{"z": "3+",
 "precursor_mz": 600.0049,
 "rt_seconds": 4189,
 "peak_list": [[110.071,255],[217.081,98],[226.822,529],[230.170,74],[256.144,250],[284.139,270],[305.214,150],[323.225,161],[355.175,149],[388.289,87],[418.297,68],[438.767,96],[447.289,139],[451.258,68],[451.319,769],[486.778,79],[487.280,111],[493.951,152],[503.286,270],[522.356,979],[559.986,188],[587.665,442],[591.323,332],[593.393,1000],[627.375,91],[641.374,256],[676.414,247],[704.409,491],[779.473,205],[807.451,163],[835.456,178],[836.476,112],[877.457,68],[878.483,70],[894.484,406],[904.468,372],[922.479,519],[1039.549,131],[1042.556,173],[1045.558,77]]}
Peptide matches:
- RYLGTIMSPWAAK[TMTpro], probability 99%
Modifications: a TMTpro tag on K13
Theoretical neutral mass: 1796.9932 Da
Precursor error: -0.2 ppm
Cleavages seen: 8 of 12
Residues the ladder does not order: R1-T5
Fragment matches: 451.319 = y1, 522.356 = y2, 593.393 = y3, 779.473 = y4, 438.767 = y5^2, 591.323 = b5, 704.409 = b6, 835.456 = b7, 922.479 = b8, 904.468 = b8-H2O, 676.414 = a6, 807.451 = a7, 894.484 = a8, 256.144 = int. PW-CO, 284.139 = int. PW, 355.175 = int. PWA, 305.214 = intact tag

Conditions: Proteins were digested with trypsin. The data come from Orbitrap Fusion Lumos.